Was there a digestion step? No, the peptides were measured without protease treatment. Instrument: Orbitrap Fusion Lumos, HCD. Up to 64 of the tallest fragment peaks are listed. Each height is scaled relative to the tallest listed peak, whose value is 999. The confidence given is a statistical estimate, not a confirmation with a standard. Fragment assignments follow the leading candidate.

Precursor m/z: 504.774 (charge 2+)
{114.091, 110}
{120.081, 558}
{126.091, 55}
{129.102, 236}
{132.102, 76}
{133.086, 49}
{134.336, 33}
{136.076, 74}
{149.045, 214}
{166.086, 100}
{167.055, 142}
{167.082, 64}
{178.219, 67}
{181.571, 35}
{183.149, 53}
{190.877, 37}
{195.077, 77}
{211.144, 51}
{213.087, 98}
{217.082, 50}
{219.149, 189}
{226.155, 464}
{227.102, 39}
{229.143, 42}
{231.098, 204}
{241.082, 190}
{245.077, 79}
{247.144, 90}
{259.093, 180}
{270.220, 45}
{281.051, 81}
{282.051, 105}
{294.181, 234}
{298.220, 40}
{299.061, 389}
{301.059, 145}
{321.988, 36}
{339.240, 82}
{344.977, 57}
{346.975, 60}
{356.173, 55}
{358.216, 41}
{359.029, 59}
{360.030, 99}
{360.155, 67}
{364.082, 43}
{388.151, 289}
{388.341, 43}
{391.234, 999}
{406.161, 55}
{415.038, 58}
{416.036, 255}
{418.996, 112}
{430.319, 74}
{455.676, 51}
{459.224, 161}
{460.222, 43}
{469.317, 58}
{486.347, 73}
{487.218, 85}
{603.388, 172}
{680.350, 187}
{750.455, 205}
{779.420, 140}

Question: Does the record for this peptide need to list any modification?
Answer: Nope.

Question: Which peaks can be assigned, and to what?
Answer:
- y3, 391.234
- F immonium, 120.081
- b3-18, 388.151
- y2, 294.181
- y6, 750.455
- a2, 231.098
- b2-18, 241.082
- b2, 259.093
- y5, 603.388
- y1, 166.086
- b4-18, 487.218
- int. LPK, 339.240
- b3, 406.161

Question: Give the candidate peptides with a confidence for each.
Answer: EEFVLPKF
Certainty: 0.99
Could also be: nothing close

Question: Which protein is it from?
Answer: Pregnancy zone protein (PZP, P20742), residues 221 to 228; number of other genes with the same peptide: 2.